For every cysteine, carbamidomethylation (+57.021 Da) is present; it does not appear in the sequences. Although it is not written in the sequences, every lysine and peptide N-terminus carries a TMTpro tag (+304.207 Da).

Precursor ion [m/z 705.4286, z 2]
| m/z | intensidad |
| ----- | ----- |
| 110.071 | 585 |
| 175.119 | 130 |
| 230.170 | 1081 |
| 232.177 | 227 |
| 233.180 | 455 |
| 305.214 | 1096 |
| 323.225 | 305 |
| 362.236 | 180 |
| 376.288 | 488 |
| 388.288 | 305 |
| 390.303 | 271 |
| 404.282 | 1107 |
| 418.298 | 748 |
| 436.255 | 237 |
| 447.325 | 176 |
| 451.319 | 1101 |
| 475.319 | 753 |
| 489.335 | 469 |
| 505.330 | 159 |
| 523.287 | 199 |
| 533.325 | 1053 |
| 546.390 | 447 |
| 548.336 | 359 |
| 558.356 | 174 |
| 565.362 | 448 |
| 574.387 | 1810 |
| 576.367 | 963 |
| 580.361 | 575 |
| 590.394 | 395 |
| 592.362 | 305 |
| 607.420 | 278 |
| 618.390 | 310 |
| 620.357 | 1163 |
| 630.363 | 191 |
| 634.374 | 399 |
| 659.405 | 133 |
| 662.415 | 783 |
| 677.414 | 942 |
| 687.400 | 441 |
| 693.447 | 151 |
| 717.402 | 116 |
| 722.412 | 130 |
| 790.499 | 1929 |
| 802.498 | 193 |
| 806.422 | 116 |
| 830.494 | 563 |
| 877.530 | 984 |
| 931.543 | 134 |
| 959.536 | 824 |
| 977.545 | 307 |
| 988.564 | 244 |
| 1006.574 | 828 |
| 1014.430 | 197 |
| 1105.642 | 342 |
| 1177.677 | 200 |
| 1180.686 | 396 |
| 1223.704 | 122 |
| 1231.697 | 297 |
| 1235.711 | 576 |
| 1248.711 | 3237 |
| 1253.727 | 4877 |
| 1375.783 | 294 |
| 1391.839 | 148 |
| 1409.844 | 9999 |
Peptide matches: {"VESPLEK": "99%"}
Modifications: only the fixed ones | Chemical formula: C51[13C]14H110N10[15N]4O19 | Mass error: +0.3 ppm | Share of listed intensity explained: 47% | Backbone bonds with an ion: 6 of 6 | Precursor neutral mass: 1408.843 Da
Fragment ions:
1409.844 → p
790.499 → y4
620.357 → b3
404.282 → b1
451.319 → y1
305.214 → intact tag
533.325 → b2
877.530 → y5
1006.574 → y6
959.536 → b6
580.361 → y2
830.494 → b5
376.288 → a1
592.362 → a3
988.564 → y6-H2O
802.498 → a5
505.330 → a2
693.447 → y3
931.543 → a6

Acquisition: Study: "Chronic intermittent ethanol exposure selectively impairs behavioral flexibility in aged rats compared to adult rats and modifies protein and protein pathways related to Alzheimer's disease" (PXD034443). Sample species: Rattus norvegicus. Recorded for this sample: material: hippocampus; time: young adult (8 weeks old at start); tmt mix: ethanol gavage and water gavage rats; fraction: 24. Proteins were cut into peptides with trypsin. Instrument of acquisition: Q Exactive HF.